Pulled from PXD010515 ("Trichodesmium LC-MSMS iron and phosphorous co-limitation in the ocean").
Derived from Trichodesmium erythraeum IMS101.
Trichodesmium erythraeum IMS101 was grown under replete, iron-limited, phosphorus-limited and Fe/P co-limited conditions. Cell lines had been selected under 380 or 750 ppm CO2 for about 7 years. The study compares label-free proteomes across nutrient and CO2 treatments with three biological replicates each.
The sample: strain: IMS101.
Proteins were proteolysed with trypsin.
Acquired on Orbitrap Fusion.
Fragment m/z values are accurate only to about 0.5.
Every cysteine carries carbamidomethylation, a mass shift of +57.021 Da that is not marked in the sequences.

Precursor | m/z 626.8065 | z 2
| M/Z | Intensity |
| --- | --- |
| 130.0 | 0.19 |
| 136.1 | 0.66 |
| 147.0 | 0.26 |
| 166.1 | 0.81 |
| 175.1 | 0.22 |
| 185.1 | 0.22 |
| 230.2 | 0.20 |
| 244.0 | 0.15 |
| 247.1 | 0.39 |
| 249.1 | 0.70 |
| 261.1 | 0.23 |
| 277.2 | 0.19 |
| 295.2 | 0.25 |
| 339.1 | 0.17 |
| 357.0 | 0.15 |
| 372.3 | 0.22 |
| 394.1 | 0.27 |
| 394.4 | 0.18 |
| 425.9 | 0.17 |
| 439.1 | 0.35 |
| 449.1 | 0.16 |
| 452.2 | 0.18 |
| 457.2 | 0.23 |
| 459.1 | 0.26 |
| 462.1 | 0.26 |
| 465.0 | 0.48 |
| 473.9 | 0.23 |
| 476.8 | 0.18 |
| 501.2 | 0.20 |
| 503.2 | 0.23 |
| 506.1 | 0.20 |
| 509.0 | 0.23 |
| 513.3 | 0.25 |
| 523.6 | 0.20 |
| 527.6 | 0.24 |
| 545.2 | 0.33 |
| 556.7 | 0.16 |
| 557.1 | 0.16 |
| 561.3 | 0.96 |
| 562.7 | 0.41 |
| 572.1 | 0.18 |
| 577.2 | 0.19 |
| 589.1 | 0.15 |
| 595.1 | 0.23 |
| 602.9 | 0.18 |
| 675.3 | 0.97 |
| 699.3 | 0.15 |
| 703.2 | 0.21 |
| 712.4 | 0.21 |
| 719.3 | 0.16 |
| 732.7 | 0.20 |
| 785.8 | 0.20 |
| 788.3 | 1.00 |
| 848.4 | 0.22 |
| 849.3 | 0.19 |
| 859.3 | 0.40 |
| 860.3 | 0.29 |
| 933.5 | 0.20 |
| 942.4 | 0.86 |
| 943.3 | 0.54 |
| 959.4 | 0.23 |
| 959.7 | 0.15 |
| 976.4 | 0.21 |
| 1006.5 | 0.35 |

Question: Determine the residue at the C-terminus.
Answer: Lysine [K].

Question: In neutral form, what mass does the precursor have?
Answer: Neutral mass: 1251.598 Da; formula: (m/z − 1.00728) × 2.

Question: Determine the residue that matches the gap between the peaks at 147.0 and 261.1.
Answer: With a residue mass of 114.0, asparagine (N) matches the gap of 114.1.

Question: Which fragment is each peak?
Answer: 147.0: y1 +K, 261.1: y2 +N, 503.2: y4 +LE, 719.3: y6 +TD, 848.4: y7 +E, 976.4: y8 +Q, 545.2: y9^2 +L, 277.2: b2 +YL, 372.3: y3-H2O, 249.1: a2

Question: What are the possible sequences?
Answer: YLQETDLENK, probability 0.99

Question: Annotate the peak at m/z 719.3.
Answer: The peak at m/z 719.3 is y6: the last 6 residues (TDLENK), charge 1+.

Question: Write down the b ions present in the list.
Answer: b2.

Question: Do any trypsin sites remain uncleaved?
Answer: Zero missed sites.